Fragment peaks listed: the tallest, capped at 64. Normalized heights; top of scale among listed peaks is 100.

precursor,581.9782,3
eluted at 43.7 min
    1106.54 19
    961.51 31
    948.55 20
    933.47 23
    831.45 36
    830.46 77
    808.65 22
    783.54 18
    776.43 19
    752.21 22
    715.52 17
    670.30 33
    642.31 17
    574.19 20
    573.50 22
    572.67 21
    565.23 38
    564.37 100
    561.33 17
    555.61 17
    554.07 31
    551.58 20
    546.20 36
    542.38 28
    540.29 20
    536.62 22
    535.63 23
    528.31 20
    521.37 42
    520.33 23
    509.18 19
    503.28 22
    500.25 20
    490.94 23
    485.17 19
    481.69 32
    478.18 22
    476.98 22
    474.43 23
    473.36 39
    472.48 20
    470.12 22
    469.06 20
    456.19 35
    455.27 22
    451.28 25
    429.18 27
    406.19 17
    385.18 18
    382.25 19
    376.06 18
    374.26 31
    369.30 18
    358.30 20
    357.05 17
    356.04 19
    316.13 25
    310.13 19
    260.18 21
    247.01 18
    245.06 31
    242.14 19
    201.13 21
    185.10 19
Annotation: 242.14 -> b2; 260.18 -> y2; 358.30 -> y6^2; 374.26 -> y3; 455.27 -> y4-H2O; 473.36 -> y4; 481.69 -> y8^2; 573.50 -> y10^2; 642.31 -> a6; 670.30 -> b6; 715.52 -> y6; 752.21 -> y13^2; 783.54 -> b7; 830.46 -> y7; 831.45 -> y7 isotope; 961.51 -> y8
Interpretation: LQIDEALMDELVNIK
ID confidence: almost certain
Alternatives: n/a
PTMs: none
Error: +0.2 ppm
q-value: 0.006
Observed mass: 1742.913 Da

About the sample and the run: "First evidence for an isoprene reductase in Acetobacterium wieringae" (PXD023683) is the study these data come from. Experimental condition: organism: enrichment culture (Acetobacterium wieringae and Comamonas sp.); material: cells; medium: H2/bicarbonate minimal medium; treatment: no isoprene; time: 10 days. Proteins were proteolysed with trypsin. Fragmentation: HCD; instrument: Orbitrap Fusion Lumos. MS2 resolution: low (0.5 m/z tolerance).